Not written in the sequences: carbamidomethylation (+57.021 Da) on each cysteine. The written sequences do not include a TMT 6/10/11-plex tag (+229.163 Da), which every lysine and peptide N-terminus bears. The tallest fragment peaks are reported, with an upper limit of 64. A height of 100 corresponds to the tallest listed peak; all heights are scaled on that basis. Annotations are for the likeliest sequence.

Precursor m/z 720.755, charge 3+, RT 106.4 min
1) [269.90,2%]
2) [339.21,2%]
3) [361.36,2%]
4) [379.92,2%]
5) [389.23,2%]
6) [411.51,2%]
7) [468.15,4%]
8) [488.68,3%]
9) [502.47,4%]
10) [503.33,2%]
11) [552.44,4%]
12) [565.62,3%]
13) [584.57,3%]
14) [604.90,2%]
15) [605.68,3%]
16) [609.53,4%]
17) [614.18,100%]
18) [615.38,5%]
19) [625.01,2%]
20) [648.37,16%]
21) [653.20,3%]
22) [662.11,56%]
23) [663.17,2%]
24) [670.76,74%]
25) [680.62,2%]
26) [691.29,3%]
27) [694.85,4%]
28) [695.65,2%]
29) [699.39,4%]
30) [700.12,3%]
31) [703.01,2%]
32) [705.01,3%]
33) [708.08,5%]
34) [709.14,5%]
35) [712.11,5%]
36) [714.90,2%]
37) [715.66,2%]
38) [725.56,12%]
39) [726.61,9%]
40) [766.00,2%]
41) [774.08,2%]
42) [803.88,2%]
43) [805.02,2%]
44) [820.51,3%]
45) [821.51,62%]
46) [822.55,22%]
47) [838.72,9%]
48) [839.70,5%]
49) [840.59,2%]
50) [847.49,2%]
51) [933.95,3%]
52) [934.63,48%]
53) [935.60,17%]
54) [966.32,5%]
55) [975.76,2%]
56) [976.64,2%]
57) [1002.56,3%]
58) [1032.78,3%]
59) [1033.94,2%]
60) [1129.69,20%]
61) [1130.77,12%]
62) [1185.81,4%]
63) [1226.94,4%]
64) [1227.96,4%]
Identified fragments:
725.56 y6
838.72 y7
975.76 y8
1032.78 y9
1129.69 y10
1226.94 y11
614.18 y11++
670.76 y12++
805.02 y15++
552.44 b4
609.53 b5
821.51 b7
934.63 b8
1185.81 b11
662.11 b12++
822.55 b7 iso1
839.70 y7 iso1
935.60 b8 iso1
1033.94 y9 iso1
1130.77 y10 iso1
Candidates, best first:
#1 PGPAGPDLPPGHIPIQVIR	confident
Chemical formula: C97[13C]4H163N26[15N]O25; Calculated monoisotopic mass: 2159.2418 Da; Share of listed intensity explained: 76%; Cleavages seen: 9 of 18; Protein match: BAG family molecular chaperone regulator 3 (Bag3, Q9JLV1); Precursor neutral mass: 2159.243 Da; Order not fixed by the main ion series: P1-A4, P6-D7, P14-R19

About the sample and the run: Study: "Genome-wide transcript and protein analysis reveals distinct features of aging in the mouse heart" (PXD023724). Sample source (organism): Mus musculus. Recorded for this sample: strain: Diversity Outbred; material: heart; mixed in run: 10 mice of ages 6, 12 and 18 months, both sexes. The protease here was trypsin. Precursors were fragmented using CID; instrument: Orbitrap Fusion. Fragments were measured at unit resolution, so match them within 0.5 m/z.